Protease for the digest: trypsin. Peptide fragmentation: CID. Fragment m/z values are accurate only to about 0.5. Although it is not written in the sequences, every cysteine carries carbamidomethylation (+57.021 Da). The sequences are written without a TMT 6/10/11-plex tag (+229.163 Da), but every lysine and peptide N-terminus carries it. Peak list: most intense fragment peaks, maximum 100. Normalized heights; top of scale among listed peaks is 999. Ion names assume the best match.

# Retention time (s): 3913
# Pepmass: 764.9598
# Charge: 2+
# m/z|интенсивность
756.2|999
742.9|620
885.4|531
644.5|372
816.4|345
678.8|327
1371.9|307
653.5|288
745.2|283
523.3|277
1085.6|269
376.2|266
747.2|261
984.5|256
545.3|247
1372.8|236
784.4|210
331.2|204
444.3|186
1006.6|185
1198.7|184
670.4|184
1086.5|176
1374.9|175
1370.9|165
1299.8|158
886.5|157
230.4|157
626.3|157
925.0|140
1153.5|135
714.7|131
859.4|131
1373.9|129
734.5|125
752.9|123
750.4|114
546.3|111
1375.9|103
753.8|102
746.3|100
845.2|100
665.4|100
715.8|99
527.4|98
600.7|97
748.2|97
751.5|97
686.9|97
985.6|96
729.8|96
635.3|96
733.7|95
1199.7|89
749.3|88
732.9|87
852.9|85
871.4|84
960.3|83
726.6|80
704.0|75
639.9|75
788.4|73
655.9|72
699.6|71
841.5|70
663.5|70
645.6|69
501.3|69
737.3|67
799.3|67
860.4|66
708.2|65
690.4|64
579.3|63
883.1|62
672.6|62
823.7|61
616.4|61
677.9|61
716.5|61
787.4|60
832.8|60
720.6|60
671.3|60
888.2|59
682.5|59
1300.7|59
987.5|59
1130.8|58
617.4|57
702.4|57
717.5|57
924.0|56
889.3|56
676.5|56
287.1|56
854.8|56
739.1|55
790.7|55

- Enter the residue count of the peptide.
  It has 9 residues.

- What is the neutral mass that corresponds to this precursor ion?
  Neutral mass = 2 × (m/z − 1.00728) = 1527.905 Da.

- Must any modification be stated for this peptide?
  No, none to report.

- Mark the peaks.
  y1 +K at 376.2; y2 +F at 523.3; y3 +F at 670.4; y4 +N at 784.4; y5 +T at 885.4; y6 +V at 984.5; y7 +T at 1085.6; y8 +L at 1198.7; b1 +T at 331.2; b2 +L at 444.3; b3 +T at 545.3; b4 +V at 644.5; b6 +TN at 859.4; b7 +F at 1006.6; b8 +F at 1153.5; b3-H2O at 527.4; b4-H2O at 626.3; b6-H2O at 841.5; a4 at 616.4; p-H2O^2 at 756.2; b3 M+1 at 546.3; b4 M+1 at 645.6; y3 M+1 at 671.3; b6 M+1 at 860.4; y5 M+1 at 886.5; y6 M+1 at 985.6; y7 M+1 at 1086.5; y8 M+1 at 1199.7

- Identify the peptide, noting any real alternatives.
  TLTVTNFFK, 0.99